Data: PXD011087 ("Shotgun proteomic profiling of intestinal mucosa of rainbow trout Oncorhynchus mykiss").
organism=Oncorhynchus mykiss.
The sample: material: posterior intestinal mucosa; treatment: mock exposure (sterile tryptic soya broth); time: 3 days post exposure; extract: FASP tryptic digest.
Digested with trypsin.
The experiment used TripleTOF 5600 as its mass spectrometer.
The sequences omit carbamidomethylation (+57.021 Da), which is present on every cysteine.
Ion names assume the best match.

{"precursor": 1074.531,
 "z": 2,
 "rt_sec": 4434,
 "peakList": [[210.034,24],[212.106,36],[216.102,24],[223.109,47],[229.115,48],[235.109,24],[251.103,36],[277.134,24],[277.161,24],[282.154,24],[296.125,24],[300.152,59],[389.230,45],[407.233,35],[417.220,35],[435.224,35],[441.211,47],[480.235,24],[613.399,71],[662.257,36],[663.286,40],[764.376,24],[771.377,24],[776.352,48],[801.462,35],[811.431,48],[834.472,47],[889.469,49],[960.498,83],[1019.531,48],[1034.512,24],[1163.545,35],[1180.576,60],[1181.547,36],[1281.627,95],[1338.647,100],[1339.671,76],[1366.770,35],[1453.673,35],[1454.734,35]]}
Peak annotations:
663.286: y5
960.498: y8 +ALI
1180.576: y10 +GY
1281.627: y11 +T
1338.647: y12 +G
1453.673: y13 +D
435.224: b4
1163.545: y10-NH3
Assignment: IASYLFDGTGYALINNMER
Confidence: 90%
Formula: C96H146N24O30S; Matched intensity: 28%